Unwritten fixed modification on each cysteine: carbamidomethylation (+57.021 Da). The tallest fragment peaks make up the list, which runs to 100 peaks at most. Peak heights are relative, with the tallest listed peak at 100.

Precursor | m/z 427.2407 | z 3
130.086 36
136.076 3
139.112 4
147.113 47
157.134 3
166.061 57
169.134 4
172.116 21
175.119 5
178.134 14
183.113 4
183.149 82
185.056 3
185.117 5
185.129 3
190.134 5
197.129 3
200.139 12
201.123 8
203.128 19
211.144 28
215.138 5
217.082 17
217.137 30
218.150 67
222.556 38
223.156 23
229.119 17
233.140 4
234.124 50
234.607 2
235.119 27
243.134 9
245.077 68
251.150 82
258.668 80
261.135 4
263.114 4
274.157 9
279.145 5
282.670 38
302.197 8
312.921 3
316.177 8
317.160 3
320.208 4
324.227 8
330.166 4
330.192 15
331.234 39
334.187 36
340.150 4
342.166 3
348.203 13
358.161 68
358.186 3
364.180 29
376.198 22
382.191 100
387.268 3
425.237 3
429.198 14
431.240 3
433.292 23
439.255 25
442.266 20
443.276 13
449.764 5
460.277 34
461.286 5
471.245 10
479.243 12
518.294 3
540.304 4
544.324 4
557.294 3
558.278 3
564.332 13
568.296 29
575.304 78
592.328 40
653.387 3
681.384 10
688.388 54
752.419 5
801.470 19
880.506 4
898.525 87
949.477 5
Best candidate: MIHPIIDELAK, 99%
Mods: none; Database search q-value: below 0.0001; Precursor neutral mass: 1278.700 Da; Residues whose order the peaks leave open: M1-I2
Peak assignments: 147.113 is y1, 218.150 is y2, 331.234 is y3, 460.277 is y4, 575.304 is y5, 688.388 is y6, 801.470 is y7, 898.525 is y8, 449.764 is y8 2+, 518.294 is y9 2+, 382.191 is b3, 479.243 is b4, 592.328 is b5, 949.477 is b8, 130.086 is y1-NH3, 200.139 is y2-H2O, 201.123 is y2-NH3, 442.266 is y4-H2O, 557.294 is y5-H2O, 558.278 is y5-NH3, 880.506 is y8-H2O, 364.180 is b3-H2O, 217.137 is a2, 564.332 is a5, 324.227 is int. PII, 340.150 is int. IDE-H2O, 348.203 is int. IHP, 358.161 is int. IDE, 429.198 is int. DELA, 439.255 is int. PIID, 461.286 is int. IHPI, 471.245 is int. IIDE, 568.296 is int. PIIDE, 681.384 is int. PIIDEL

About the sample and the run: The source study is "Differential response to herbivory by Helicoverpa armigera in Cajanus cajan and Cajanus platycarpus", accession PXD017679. Sample from Cajanus cajan. Recorded for this sample: material: leaf. Digestion of the proteins employed trypsin. These spectra were measured on Q Exactive HF.